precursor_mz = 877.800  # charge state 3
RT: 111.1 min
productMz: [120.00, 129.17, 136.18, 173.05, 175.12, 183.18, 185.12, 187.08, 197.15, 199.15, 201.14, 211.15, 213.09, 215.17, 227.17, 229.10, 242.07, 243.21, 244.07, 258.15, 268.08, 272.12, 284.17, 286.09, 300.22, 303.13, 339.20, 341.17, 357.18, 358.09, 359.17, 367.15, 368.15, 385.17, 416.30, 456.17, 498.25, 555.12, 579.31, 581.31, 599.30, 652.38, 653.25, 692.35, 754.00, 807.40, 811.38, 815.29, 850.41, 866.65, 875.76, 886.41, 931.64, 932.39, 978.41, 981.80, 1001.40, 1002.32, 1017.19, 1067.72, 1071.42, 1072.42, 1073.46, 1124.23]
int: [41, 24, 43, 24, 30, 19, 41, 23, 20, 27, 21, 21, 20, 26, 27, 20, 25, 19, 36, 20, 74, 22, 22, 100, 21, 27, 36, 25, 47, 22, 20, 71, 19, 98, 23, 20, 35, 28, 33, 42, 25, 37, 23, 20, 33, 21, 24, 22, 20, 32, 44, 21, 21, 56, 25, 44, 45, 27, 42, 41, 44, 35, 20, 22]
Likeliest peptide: (+26)-TGTVLTAVLQDYGTLAGHDIYIAGR
Reliability: 90%
Calculated monoisotopic mass: 2630.3704 Da | Matched intensity: 55% | Observed mass: 2630.378 Da
Fragment ions: 175.12 [y1 +R], 303.13 [y3 +AG], 416.30 [y4 +I], 579.31 [y5 +Y], 692.35 [y6 +I], 807.40 [y7 +D], 1001.40 [y9 +GH], 754.00 [y14++], 811.38 [y15++ +D], 875.76 [y16++ +Q], 932.39 [y17++ +L], 981.80 [y18++ +V], 1017.19 [y19++ +A], 1067.72 [y20++ +T], 1124.23 [y21++ +L], 185.12 [b2 +(+26)-TG], 286.09 [b3 +T], 385.17 [b4 +V], 498.25 [b5 +L], 599.30 [b6 +T], 268.08 [b3-H2O], 367.15 [b4-H2O], 581.31 [b6-H2O], 652.38 [b7-H2O], 258.15 [a3], 136.18 [imm(Y)], 368.15 [b4-H2O M+1], 1002.32 [y9 M+1]

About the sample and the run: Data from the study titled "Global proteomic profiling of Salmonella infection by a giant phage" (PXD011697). The sample was prepared from Salmonella phage SPN3US. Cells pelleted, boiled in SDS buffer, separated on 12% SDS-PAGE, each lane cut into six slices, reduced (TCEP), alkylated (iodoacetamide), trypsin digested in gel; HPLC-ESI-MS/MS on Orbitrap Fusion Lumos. Sample details: material: cells; medium: M9CA medium with glucose. Enzyme: trypsin. Source instrument: Orbitrap Fusion Lumos. Expect fragment mass errors of up to 0.5 m/z.